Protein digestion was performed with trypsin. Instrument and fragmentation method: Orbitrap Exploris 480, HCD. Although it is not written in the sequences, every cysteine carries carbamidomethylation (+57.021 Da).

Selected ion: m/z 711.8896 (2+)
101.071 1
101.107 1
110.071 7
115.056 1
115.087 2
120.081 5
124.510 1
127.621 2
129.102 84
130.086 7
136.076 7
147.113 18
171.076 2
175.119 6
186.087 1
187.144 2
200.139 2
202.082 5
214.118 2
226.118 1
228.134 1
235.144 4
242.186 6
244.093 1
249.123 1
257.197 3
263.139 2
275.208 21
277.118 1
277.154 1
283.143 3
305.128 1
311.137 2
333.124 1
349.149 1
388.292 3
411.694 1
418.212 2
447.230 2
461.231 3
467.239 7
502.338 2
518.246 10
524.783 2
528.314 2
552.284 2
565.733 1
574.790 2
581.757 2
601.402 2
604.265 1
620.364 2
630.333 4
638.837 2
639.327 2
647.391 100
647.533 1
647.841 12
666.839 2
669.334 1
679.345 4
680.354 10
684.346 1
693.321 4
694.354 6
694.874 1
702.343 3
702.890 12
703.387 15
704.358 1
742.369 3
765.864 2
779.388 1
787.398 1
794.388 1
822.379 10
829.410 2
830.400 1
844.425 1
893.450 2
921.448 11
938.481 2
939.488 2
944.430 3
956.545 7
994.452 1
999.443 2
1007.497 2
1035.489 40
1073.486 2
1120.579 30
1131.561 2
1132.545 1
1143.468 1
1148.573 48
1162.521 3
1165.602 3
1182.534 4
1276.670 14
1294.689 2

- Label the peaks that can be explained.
  y_1 +K = 147.113; y_2 +K = 275.208; y_3 +I = 388.292; y_4 +N = 502.338; y_5 +V = 601.402; y_8 +PEE = 956.545; b_2 +YF = 311.137; b_3 +R = 467.239; b_6 +PEE = 822.379; b_6 2+ = 411.694; b_7 +V = 921.448; b_7 2+ = 461.231; b_8 +N = 1035.489; b_8 2+ = 518.246; b_9 +I = 1148.573; b_9 2+ = 574.790; b_10 +K = 1276.670; b_10 2+ = 638.837; y_1-H2O = 129.102; y_1-NH3 = 130.086; y_2-H2O = 257.197; a_2 = 283.143; a_6 = 794.388; a_7 = 893.450; a_8 = 1007.497; a_9 = 1120.579; precursor-H2O 2+ = 702.890; internal NI-CO = 200.139; internal VN = 214.118; internal NI = 228.134; internal IK = 242.186; Imm-K = 101.107; Imm-F = 120.081; Imm-Y = 136.076; precursor-H2O 2+ isotope = 703.387

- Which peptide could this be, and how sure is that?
  YFRPEEVNIKK
Chance of being right: 99%
Lower-ranked matches: nothing close